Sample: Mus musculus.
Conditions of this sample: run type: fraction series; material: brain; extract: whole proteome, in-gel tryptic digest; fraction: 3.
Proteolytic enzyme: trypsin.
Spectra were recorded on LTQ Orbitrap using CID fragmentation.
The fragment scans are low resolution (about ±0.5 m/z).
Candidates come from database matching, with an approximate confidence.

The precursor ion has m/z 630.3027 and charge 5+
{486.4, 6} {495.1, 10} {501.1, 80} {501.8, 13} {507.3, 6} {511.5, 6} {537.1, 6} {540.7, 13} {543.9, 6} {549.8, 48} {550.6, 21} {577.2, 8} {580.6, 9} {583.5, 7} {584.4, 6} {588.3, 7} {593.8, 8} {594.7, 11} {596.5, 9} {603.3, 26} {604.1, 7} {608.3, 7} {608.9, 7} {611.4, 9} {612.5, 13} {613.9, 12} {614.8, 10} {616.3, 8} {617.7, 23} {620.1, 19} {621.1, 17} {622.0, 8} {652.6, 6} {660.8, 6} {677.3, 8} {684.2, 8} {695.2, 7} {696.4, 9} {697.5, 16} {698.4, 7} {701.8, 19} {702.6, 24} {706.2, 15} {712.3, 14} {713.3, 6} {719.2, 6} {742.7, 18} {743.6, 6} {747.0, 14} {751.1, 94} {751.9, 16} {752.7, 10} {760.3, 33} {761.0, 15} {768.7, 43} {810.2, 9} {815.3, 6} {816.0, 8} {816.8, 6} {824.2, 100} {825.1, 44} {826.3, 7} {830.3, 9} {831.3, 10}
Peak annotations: 824.2 = b13++ or y7 | 751.1 = y13++ | 501.1 = y13+++ | 549.8 = b13+++ | 760.3 = b12++ or y20+++ | 696.4 = y6 | 583.5 = y5
Candidate peptides:
1. YYQHLYSIHLAEQPEDSTM(ox)QLADHIK with an M+1 precursor, outside chance
2. YYQHLYSIHLAEQPEDSTM(ox)Q(deam)LADHIK, outside chance
3. YYQHLYSIHLAEQ(deam)PEDSTM(ox)QLADHIK, outside chance
Observed mass: 3146.477 Da (M+1 peak)